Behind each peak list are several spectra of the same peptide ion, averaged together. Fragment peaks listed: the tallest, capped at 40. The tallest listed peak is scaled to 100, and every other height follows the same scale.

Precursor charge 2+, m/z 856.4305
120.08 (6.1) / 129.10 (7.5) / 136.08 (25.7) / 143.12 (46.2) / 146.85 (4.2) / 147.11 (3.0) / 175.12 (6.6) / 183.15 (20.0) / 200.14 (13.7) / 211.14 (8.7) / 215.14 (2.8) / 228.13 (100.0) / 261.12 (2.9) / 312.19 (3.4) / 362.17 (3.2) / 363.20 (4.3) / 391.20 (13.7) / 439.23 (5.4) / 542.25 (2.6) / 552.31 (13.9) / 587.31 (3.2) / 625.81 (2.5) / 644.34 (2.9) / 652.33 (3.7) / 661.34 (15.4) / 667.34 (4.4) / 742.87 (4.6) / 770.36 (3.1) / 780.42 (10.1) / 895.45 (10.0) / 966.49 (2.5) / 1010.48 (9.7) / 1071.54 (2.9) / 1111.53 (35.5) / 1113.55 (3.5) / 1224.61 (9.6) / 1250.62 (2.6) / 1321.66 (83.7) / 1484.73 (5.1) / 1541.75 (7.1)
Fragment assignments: 175.12 -> y(1) | 439.23 -> y(3) | 552.31 -> y(4) | 667.34 -> y(5) | 780.42 -> y(6) | 895.45 -> y(7) | 1010.48 -> y(8) | 1111.53 -> y(9) | 1224.61 -> y(10) | 1321.66 -> y(11) | 661.34 -> y(11)++ | 1484.73 -> y(12) | 742.87 -> y(12)++ | 1541.75 -> y(13) | 228.13 -> b(2) | 391.20 -> b(3) | 652.33 -> y(11)-H2O++ | 143.12 -> a(1) | 200.14 -> a(2) | 363.20 -> a(3) | 183.15 -> internal PI-CO | 211.14 -> internal PI | 215.14 -> internal IT | 261.12 -> internal YP | 312.19 -> internal PIT | 542.25 -> internal PITDD | 136.08 -> Imm-Y
Peptide: (+57.02)-LGYPITDDLDIYTR (near certain)
Elemental formula: C77H118N18O26
Share of listed intensity explained: 91%
From protein: Outer membrane protein A (ompA, P0A910)
Protein positions: 104-117
Protein's organism: Escherichia coli
Stretches of unproven order: Y12-T13

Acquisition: Taxon: Escherichia coli. Frag. method: HCD.